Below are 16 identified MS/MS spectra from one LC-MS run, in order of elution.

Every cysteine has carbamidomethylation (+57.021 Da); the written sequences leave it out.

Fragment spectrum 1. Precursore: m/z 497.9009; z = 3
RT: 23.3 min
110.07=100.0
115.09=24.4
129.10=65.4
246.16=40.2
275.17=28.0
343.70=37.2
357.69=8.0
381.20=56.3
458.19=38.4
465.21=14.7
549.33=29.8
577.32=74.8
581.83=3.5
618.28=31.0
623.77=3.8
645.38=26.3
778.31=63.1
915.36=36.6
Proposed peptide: RSHPVHCGEGEAR (0.90)
Intensity explained: 71%
Cleavages seen: 5 of 12
Precursor neutral mass: 1490.681 Da
Identified fragments: 110.07 [imm H], 577.32 [b5], 778.31 [y7], 381.20 [b3], 246.16 [y2], 458.19 [y8(2+)], 915.36 [y8], 618.28 [y6], 549.33 [a5], 357.69 [b6(2+)], 623.77 [b11(2+)]

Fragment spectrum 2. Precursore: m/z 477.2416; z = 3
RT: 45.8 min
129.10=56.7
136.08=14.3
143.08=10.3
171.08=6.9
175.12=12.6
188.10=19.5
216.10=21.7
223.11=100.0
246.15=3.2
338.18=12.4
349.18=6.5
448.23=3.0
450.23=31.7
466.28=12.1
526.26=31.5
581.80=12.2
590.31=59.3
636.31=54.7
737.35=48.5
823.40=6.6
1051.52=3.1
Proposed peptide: SYKDLNNEKYR (0.99)
Intensity explained: 51%
Cleavages seen: 7 of 10
Precursor neutral mass: 1428.703 Da
Identified fragments: 223.11 [a2], 590.31 [y9(2+)], 526.26 [y8(2+)], 136.08 [imm Y], 175.12 [y1], 338.18 [y2], 581.80 [y9-NH3(2+)], 466.28 [y3], 823.40 [y6], 1051.52 [y8], 448.23 [y10(3+)]

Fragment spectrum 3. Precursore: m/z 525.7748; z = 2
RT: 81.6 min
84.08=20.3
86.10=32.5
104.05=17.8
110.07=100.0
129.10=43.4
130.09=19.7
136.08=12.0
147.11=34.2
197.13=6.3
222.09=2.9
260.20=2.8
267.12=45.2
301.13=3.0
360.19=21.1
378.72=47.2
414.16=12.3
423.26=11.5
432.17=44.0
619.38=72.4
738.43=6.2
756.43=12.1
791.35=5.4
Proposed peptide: MYHPVYLK (0.99)
Intensity explained: 98%
Cleavages seen: 5 of 7
Precursor neutral mass: 1049.535 Da
Identified fragments: 110.07 [imm H], 619.38 [y5], 378.72 [y6(2+)], 267.12 [a2], 432.17 [b3], 129.10 [y1-H2O], 147.11 [y1], 86.10 [imm L/I], 360.19 [internal PVY], 84.08 [imm K-NH3], 130.09 [y1-NH3], 104.05 [imm M], 414.16 [b3-H2O], 756.43 [y6], 136.08 [imm Y], 423.26 [y3], 197.13 [internal PV], 791.35 [b6], 301.13 [internal YH], 260.20 [y2]

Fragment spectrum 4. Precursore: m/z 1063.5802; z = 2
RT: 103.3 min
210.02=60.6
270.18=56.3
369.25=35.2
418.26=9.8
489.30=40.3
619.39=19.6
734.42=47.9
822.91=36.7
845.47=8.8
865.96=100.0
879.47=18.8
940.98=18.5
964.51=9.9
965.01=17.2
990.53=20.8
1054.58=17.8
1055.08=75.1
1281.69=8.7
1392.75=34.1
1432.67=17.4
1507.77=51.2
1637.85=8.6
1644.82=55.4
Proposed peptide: VVAVLHDKQQYGEGIATAVK (0.99)
Intensity explained: 77%
Cleavages seen: 11 of 19
Precursor neutral mass: 2125.146 Da
Identified fragments: 1055.08 [parent-NH3(2+)], 270.18 [b3], 1644.82 [y15], 1507.77 [y14], 734.42 [b7], 489.30 [y5], 822.91 [y15(2+)], 369.25 [b4], 1392.75 [y13], 990.53 [b19(2+)], 619.39 [b6], 879.47 [y16(2+)], 940.98 [b18(2+)], 1054.58 [parent-H2O(2+)], 965.01 [y18(2+) iso1], 964.51 [y18(2+)], 418.26 [y4], 845.47 [y9], 1281.69 [b11], 1637.85 [b15]

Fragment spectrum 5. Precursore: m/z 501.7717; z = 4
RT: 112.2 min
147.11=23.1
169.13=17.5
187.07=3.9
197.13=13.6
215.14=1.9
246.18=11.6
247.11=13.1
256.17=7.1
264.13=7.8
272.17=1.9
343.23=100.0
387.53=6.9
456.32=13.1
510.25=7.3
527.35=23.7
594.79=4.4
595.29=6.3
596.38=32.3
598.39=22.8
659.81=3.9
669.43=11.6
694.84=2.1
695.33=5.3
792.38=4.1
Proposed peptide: QYADKTKEELEAAAIPVK (0.85); QYADKTKEELAEAAIPVK (0.05)
Intensity explained: 80%
Cleavages seen: 7 of 17
Precursor neutral mass: 2003.058 Da
Identified fragments (top candidate): 343.23 [y3], 527.35 [y5], 147.11 [y1], 598.39 [y6], 169.13 [internal PV-CO], 197.13 [internal PV], 456.32 [y4], 669.43 [y7], 246.18 [y2], 264.13 [a2], 256.17 [internal AAI], 595.29 [b10-NH3(2+)], 695.33 [b12-NH3(2+)], 594.79 [b10-H2O(2+)], 659.81 [b11-NH3(2+)], 187.07 [internal AD], 694.84 [b12-H2O(2+)]

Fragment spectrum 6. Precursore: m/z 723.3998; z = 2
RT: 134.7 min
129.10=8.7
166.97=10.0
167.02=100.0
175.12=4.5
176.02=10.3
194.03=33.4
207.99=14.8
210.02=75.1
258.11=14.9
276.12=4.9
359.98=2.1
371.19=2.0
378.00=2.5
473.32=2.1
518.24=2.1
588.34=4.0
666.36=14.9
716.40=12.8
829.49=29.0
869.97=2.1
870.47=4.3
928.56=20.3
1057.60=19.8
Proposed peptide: SSTLEVIQDAVRK (0.99)
Intensity explained: 31%
Cleavages seen: 7 of 12
Precursor neutral mass: 1444.785 Da
Identified fragments: 829.49 [y7], 928.56 [y8], 1057.60 [y9], 258.11 [b3-H2O], 716.40 [y6], 129.10 [y1-H2O], 276.12 [b3], 588.34 [y5], 473.32 [y4], 518.24 [b5], 371.19 [b4-H2O]

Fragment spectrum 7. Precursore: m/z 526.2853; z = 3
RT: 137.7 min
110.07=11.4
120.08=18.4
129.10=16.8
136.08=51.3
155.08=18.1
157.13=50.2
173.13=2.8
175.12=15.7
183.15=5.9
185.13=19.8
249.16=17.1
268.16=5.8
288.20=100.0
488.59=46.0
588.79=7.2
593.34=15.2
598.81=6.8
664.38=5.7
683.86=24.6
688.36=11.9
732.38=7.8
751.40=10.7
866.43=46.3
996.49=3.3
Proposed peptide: IPGLTVNGHGDLDLR (0.99)
Intensity explained: 46%
Cleavages seen: 8 of 14
Precursor neutral mass: 1575.834 Da
Identified fragments: 288.20 [y2], 488.59 [y14(3+)], 683.86 [y13(2+)], 175.12 [y1], 688.36 [y6], 110.07 [imm H], 732.38 [y14(2+)], 598.81 [y11(2+)], 183.15 [a2], 268.16 [b3], 996.49 [y9]

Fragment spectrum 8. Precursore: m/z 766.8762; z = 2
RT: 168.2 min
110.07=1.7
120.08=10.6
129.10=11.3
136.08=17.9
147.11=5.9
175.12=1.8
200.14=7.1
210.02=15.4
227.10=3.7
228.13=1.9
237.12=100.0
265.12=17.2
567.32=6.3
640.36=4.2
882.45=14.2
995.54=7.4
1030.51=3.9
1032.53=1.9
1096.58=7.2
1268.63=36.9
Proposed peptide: TYGDTLDTVSSFVK (0.90)
Intensity explained: 85%
Cleavages seen: 6 of 13
Precursor neutral mass: 1531.738 Da
Identified fragments: 237.12 [a2], 1268.63 [y12], 136.08 [imm Y], 265.12 [b2], 882.45 [y8], 129.10 [y1-H2O], 120.08 [imm F], 995.54 [y9], 1096.58 [y10], 567.32 [y5], 147.11 [y1]

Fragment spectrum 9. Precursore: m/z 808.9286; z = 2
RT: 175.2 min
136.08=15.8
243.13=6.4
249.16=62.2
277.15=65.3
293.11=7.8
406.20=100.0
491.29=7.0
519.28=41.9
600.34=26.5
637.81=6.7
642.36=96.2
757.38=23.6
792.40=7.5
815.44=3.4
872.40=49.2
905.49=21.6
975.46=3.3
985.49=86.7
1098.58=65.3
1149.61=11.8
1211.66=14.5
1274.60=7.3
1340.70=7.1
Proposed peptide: LYEIIIDDPAEVAR (0.99)
Intensity explained: 88%
Cleavages seen: 7 of 13
Precursor neutral mass: 1615.843 Da
Identified fragments: 406.20 [b3], 642.36 [y6], 985.49 [y9], 277.15 [b2], 1098.58 [y10], 249.16 [a2], 872.40 [y8], 519.28 [b4], 757.38 [y7], 136.08 [imm Y], 1211.66 [y11], 293.11 [internal YE], 1340.70 [y12], 491.29 [a4], 243.13 [internal EI]

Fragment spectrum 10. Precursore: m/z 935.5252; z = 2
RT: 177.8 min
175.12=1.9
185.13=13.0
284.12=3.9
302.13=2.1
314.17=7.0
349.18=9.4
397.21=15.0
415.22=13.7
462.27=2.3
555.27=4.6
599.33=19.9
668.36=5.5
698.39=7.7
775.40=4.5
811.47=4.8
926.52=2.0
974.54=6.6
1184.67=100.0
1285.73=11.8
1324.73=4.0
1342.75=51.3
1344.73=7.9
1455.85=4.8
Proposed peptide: IAETLGTPLYLVHISSR (0.99)
Intensity explained: 94%
Cleavages seen: 13 of 16
Precursor neutral mass: 1869.036 Da
Identified fragments: 1184.67 [y10], 1342.75 [y12], 599.33 [y5], 397.21 [b4-H2O], 415.22 [b4], 185.13 [b2], 1285.73 [y11], 349.18 [y3], 698.39 [y6], 314.17 [b3], 974.54 [y8], 668.36 [b7-H2O], 1455.85 [y13], 811.47 [y7], 1324.73 [y12-H2O], 284.12 [internal AET-H2O], 462.27 [y4], 302.13 [internal AET], 926.52 [parent-H2O(2+)], 175.12 [y1]

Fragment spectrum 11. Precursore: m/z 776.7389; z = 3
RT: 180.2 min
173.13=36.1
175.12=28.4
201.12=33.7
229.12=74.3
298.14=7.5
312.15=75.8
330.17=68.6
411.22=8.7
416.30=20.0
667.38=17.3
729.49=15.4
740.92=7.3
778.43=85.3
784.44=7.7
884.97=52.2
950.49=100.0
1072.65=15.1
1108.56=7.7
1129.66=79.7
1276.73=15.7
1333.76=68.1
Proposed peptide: IDTVMSNSFGFGGTNATLVLKR (0.99)
Intensity explained: 83%
Cleavages seen: 13 of 21
Precursor neutral mass: 2327.195 Da
Identified fragments: 950.49 [y18(2+)], 1129.66 [y11], 312.15 [b3-H2O], 229.12 [b2], 330.17 [b3], 1333.76 [y13], 884.97 [y17(2+)], 201.12 [a2], 175.12 [y1], 416.30 [y3], 667.38 [y13(2+)], 1276.73 [y12], 729.49 [y6], 1072.65 [y10], 411.22 [b4-H2O], 784.44 [y15(2+)], 740.92 [y14(2+)]

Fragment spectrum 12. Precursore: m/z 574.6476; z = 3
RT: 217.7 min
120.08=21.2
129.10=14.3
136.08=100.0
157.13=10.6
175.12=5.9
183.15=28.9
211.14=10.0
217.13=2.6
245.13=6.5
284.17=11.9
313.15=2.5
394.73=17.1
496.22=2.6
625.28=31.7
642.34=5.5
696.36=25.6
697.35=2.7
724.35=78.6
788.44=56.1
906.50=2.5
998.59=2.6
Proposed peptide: [-17.0265]-QRNWGVPIPFFLHK (0.90)
Intensity explained: 72%
Cleavages seen: 4 of 13
Precursor neutral mass: 1720.921 Da
Identified fragments: 724.35 [b6], 788.44 [y6], 625.28 [b5], 183.15 [internal PI-CO], 696.36 [a6], 120.08 [imm F], 394.73 [y6(2+)], 129.10 [y1-H2O], 284.17 [y2], 211.14 [internal PI], 245.13 [internal PF], 642.34 [internal PFFLH], 217.13 [internal PF-CO], 998.59 [y8], 313.15 [b5(2+)]

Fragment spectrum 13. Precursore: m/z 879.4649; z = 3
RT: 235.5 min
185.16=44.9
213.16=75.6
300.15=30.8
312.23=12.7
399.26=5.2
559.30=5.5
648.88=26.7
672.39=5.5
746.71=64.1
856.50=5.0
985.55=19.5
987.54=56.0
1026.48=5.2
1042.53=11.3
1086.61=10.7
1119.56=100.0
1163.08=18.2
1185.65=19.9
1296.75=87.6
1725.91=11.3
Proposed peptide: IVVSPGPCTPSEAGVSIEAILHFAGK (0.90)
Intensity explained: 54%
Cleavages seen: 10 of 25
Precursor neutral mass: 2635.373 Da
Identified fragments: 1119.56 [y22(2+)], 213.16 [b2], 185.16 [a2], 1185.65 [y11], 985.55 [y9], 1163.08 [y23(2+)], 312.23 [b3], 1042.53 [y20(2+)], 1725.91 [y17], 559.30 [y5], 672.39 [y6], 399.26 [b4], 856.50 [y8]

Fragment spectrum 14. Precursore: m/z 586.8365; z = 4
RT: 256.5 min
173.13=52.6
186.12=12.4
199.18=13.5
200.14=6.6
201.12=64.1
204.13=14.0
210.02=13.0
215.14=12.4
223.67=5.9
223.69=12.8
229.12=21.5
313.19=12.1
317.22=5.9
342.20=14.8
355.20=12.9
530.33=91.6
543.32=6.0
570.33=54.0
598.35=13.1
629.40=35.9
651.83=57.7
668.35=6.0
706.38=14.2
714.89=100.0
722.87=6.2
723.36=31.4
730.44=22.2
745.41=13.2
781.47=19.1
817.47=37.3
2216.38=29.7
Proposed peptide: KAVEGLFNVKVENVSTVNVLGK (0.90)
Intensity explained: 62%
Cleavages seen: 10 of 21
Precursor neutral mass: 2343.317 Da
Identified fragments: 714.89 [b13(2+)], 530.33 [y5], 201.12 [internal TV], 173.13 [internal TV-CO], 817.47 [y8], 629.40 [y6], 730.44 [y7], 229.12 [internal VE], 706.38 [b13-NH3(2+)], 204.13 [y2], 745.41 [b7], 598.35 [b6], 186.12 [y2-H2O], 200.14 [b2], 317.22 [y3]

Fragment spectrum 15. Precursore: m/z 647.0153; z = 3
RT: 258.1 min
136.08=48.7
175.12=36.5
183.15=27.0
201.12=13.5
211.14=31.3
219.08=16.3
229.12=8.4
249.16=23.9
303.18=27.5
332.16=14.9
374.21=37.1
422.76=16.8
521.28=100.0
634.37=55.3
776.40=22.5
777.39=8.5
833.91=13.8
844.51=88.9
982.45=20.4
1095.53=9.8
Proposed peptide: YLGFVASEDLPLLFAGAR (0.90)
Intensity explained: 88%
Cleavages seen: 7 of 17
Precursor neutral mass: 1938.024 Da
Identified fragments: 521.28 [y5], 844.51 [y8], 634.37 [y6], 136.08 [imm Y], 374.21 [y4], 175.12 [y1], 211.14 [internal LP], 303.18 [y3], 183.15 [internal LP-CO], 249.16 [a2], 982.45 [b9], 422.76 [y8(2+)], 201.12 [internal DL-CO], 1095.53 [b10], 229.12 [internal DL]

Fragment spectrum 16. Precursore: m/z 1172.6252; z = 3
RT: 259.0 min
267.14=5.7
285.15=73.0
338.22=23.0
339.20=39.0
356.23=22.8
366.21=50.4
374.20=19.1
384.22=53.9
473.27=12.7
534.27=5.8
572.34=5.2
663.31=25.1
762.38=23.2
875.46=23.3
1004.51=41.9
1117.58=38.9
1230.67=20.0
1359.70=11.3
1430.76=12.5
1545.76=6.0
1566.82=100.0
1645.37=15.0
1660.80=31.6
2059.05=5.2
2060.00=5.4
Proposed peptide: QVGVPYIVVFLNKADLVDDAELLELVEMEVR (0.90)
Intensity explained: 88%
Cleavages seen: 14 of 30
Precursor neutral mass: 3514.854 Da
Identified fragments: 1566.82 [y27(2+)], 285.15 [b3], 384.22 [b4], 366.21 [b4-H2O], 1004.51 [y8], 1117.58 [y9], 1660.80 [y14], 663.31 [y5], 875.46 [y7], 762.38 [y6], 356.23 [a4], 1230.67 [y10], 374.20 [internal PYI], 473.27 [internal VPYI], 1430.76 [y12], 1359.70 [y11], 1545.76 [y13], 534.27 [y4], 267.14 [b3-H2O], 572.34 [internal PYIVV], 2059.05 [y18]

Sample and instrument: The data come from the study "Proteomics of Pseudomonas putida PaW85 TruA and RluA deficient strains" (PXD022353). The analysed material came from Pseudomonas putida KT2440. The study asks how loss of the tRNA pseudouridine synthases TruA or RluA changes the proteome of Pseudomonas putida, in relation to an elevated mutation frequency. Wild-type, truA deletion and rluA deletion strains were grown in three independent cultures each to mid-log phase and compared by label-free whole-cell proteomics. The sample: strain: PaW85 (KT2440 isogenic); material: whole cells; genotype: rluA deletion; medium: M9 glucose + casamino acids; time: mid-log phase. Digestion was done with trypsin. Spectrometer: LTQ Orbitrap XL.